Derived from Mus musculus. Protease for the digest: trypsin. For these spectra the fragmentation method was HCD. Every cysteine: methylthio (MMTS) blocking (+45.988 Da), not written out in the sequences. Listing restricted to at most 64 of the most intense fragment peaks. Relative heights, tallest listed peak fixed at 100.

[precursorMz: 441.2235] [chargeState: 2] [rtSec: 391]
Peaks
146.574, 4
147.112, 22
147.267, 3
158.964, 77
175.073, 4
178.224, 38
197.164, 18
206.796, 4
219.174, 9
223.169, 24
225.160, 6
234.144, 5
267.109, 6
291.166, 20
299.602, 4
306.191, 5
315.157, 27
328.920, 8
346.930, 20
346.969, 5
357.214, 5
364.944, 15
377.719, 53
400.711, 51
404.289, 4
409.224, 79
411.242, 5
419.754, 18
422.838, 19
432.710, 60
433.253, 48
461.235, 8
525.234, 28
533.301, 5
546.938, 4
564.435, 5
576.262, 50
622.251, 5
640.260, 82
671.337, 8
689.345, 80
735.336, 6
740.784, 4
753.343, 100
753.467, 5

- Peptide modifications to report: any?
  Yes, this peptide carries oxidation on M5.

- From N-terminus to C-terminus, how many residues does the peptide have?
  8 amino acid residues.

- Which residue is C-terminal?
  Lysine, i.e. K.

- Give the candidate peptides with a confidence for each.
  KLDSM(+15.99)GSK 99%

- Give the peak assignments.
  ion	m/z
y1	147.11
b2-NH3	225.16
y2	234.14
y3	291.17
b3	357.21
parent-CH4SO++	409.22
parent-NH3++	432.71
y5-CH4SO	461.24
y5	525.23
y6-CH4SO	576.26
y6-H2O	622.25
y6	640.26
b7-CH4SO	671.34
y7-CH4SO	689.35
b7	735.34
y7	753.34

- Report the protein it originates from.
  Protein polybromo-1 (Pbrm1, D3Z3R4), residues 18 to 25.

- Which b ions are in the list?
  b3 and b7.

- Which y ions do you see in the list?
  y1, y2, y3, y5, y6 and y7.